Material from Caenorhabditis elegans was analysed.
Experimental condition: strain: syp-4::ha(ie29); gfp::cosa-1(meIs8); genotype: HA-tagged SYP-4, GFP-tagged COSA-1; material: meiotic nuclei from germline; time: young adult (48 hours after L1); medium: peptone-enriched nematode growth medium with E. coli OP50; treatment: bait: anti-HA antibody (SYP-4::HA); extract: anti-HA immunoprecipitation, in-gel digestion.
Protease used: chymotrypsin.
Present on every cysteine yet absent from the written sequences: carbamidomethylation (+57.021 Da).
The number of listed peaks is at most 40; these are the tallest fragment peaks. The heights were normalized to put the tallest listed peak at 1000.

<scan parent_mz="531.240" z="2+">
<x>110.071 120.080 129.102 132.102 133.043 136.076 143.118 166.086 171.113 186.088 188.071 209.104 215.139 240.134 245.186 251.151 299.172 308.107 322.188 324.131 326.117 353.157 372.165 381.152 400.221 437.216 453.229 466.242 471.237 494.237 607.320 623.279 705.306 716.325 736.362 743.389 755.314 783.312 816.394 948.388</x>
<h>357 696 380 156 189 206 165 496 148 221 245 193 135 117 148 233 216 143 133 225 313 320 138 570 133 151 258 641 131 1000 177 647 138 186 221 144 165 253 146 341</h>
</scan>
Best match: IGDAHLECF (confident, 99%)
Modified residues: only the fixed ones
Theoretical neutral mass: 1060.4648 Da
Intensity explained: 63%
Bonds covered: 7 of 8
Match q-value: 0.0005
Protein match: MOSC domain-containing protein (CELE_F22B8.7, O45394)
Residues: 255-263
Taxon: Caenorhabditis elegans
Precursor neutral mass: 1060.465 Da
Peptide ends: one end was not made by the enzyme
Fragment matches:
mz,ion
494.24,b5
120.08,immonium F
466.24,a5
381.15,internal GDAH
166.09,y1
110.07,immonium H
948.39,y8
353.16,y5 2+
326.12,y2
251.15,internal HL
324.13,internal DAH
736.36,b7
209.10,internal AH
133.04,immonium C(cam)
607.32,b6
143.12,a2
437.22,internal DAHL
171.11,b2
308.11,y2-H2O
705.31,y5
322.19,internal AHL